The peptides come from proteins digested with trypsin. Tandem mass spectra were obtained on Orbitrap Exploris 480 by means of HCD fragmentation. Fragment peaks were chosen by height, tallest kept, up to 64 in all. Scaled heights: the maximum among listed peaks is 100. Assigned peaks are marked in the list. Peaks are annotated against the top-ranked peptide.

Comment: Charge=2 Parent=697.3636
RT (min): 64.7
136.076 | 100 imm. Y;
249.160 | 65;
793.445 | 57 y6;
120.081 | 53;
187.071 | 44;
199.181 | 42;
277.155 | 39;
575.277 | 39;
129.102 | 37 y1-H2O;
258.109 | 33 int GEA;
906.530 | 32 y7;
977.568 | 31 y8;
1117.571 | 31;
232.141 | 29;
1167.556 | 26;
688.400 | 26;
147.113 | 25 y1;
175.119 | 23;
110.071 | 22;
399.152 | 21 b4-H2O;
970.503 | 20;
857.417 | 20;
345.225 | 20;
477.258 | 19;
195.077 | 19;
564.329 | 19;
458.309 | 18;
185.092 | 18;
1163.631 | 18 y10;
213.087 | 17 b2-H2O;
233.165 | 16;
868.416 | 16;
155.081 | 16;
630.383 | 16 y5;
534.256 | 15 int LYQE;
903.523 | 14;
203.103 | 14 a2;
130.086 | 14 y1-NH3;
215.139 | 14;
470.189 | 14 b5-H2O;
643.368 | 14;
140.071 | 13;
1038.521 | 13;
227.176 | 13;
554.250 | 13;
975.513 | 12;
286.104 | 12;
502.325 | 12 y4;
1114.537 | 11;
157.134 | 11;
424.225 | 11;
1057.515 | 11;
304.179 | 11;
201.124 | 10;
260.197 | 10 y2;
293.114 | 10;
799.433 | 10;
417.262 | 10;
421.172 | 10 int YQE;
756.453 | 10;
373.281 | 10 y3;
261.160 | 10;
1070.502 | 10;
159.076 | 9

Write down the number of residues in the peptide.
It has 12 residues.

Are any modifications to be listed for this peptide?
No.

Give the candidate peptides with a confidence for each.
ETGEALYQELLK - firm